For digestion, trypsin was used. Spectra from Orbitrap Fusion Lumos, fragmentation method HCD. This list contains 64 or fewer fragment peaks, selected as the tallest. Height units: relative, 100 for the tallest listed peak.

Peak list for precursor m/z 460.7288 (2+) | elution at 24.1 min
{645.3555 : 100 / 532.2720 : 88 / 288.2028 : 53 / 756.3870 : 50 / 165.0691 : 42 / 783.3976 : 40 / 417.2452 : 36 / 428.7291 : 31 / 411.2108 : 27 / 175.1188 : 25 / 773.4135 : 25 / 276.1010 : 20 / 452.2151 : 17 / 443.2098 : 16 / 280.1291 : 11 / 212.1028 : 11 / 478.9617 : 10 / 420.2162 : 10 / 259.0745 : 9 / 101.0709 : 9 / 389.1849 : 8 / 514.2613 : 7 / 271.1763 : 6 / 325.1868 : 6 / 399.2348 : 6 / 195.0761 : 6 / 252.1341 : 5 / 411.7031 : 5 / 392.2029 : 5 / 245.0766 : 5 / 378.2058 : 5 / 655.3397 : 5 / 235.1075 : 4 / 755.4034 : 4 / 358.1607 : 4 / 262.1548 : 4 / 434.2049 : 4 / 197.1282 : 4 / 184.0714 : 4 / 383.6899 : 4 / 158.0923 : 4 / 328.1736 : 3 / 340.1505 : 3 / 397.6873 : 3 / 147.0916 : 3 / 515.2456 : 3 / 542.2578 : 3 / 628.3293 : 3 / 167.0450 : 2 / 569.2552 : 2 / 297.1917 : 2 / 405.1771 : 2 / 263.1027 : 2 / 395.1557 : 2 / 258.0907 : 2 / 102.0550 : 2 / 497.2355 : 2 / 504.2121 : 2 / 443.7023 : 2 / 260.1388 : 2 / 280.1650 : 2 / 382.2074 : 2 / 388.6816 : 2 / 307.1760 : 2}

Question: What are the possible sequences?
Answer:
- M(ox)QLDELR - high

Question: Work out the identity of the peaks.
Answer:
- y1, 175.1188
- y2, 288.2028
- y3, 417.2452
- y4, 532.2720
- y5, 645.3555
- y6, 773.4135
- b2, 276.1010
- b3, 389.1849
- b4, 504.2121
- y1-NH3, 158.0923
- y2-NH3, 271.1763
- y3-H2O, 399.2348
- y4-H2O, 514.2613
- y4-NH3, 515.2456
- y5-NH3, 628.3293
- y6-H2O, 755.4034
- y6-NH3, 756.3870
- y6-H2O(2+), 378.2058
- b2-CH4SO, 212.1028
- b2-H2O, 258.0907
- b2-NH3, 259.0745
- b3-CH4SO, 325.1868
- b5-CH4SO, 569.2552
- prec-CH4SO(2+), 428.7291
- prec-NH3(2+), 452.2151
- DE internal, 245.0766
- LDE-H2O internal, 340.1505
- LDE internal, 358.1607
- imm Q, 101.0709
- imm E, 102.0550

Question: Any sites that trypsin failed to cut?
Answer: Zero missed sites.

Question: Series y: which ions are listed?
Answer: y1, y2, y3, y4, y5 and y6.

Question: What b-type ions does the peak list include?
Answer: b2, b3 and b4.

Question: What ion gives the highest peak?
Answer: m/z 645.3555: y5, the last 5 residues (LDELR), charge 1+.